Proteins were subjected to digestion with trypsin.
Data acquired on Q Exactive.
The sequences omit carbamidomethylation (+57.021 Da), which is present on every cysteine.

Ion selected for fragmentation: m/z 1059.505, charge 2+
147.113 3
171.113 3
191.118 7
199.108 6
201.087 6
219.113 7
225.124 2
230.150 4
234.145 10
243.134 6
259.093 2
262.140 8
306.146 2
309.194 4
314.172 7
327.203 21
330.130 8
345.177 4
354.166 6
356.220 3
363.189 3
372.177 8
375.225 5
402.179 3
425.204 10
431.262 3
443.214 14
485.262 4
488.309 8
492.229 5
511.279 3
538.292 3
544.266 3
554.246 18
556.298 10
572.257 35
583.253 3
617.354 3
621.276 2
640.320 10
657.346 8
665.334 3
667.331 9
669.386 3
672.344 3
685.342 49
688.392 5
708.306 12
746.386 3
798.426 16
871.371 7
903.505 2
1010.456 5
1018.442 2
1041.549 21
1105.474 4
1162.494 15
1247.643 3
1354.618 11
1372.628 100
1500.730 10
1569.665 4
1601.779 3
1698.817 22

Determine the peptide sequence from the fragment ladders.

The precursor sits at m/z 1059.505 with charge 2+, so the neutral mass is 2116.995 Da.

Here is the y series, read from the C-terminus and starting from water plus a proton (19.018):
y1 147.113: +128.095 = K
y2 234.145: +87.032 = S
y3 363.189: +129.044 = E
y4 492.229: +129.040 = E
y5 621.276: +129.047 = E
y6 708.306: +87.030 = S
y7 871.371: +163.065 = Y
y8 1018.442: +147.071 = F
y9 1105.474: +87.032 = S
y10 1162.494: +57.020 = G
y12 1372.628: +210.134 = maybe L/I + P; order not shown
y13 1500.730: +128.102 = K
y14 1601.779: +101.049 = T
y15 1698.817: +97.038 = P
Taking the last y ion from MH+ leaves 419.19 = an unresolved gap

b series, N-terminal end first, starting from the mass of a proton (1.007):
b2 219.113: +218.106 = maybe A + F; order not shown
b3 306.146: +87.033 = S
b 746.386: +440.240 = an unresolved gap
b 1247.643: +501.257 = an unresolved gap

b 306.146 plus y 1698.817 differs from the neutral mass plus two protons by 114.05 = N

Reading, N- to C-terminus: [gap 218.106]SNPTK[gap 210.134]GSFYSEEESK (unresolved stretches are given as masses).

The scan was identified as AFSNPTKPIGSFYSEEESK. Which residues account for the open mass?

Gap 218.106 -> AF (218.106)
Gap 210.134 -> PI (210.137)
The peptide's calculated mass is 2116.995 Da.

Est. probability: 99%
Peak annotations:
* 147.11 = y1
* 234.15 = y2
* 363.19 = y3
* 492.23 = y4
* 621.28 = y5
* 708.31 = y6
* 871.37 = y7
* 1018.44 = y8
* 1105.47 = y9
* 1162.49 = y10
* 1372.63 = y12
* 1500.73 = y13
* 1601.78 = y14
* 1698.82 = y15
* 219.11 = b2
* 306.15 = b3
* 746.39 = b7
* 1247.64 = b12
* 345.18 = y3-H2O
* 1354.62 = y12-H2O
* 402.18 = b4-H2O
* 191.12 = a2
* 171.11 = int. IG
* 199.11 = int. PT
* 230.15 = int. TK
* 259.09 = int. EE
* 309.19 = int. PTK-H2O
* 327.20 = int. PTK
* 665.33 = int. PIGSFY